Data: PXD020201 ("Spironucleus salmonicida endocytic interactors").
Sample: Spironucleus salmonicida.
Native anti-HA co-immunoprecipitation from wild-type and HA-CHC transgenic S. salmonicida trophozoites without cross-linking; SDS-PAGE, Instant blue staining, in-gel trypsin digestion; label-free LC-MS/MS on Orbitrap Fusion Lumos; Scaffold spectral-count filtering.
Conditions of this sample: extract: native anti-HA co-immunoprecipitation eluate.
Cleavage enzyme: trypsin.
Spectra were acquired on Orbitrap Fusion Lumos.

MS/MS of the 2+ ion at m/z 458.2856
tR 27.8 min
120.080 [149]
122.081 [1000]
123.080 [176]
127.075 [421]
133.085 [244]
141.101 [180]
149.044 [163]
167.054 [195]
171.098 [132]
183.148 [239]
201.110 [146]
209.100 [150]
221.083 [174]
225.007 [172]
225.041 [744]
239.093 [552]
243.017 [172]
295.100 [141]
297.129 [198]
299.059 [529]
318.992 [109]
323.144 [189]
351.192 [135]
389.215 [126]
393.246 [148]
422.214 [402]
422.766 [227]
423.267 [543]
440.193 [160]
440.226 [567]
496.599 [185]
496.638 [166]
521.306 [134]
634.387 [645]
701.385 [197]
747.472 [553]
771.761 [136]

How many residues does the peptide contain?
The peptide is 8 residues long.

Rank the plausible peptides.
APIIQFVK (0.99)

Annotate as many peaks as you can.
{"393.246": "y3", "521.306": "y4", "634.387": "y5", "747.472": "y6", "422.766": "y7²⁺", "141.101": "a2", "120.080": "immonium F"}

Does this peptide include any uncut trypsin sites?
The peptide contains none.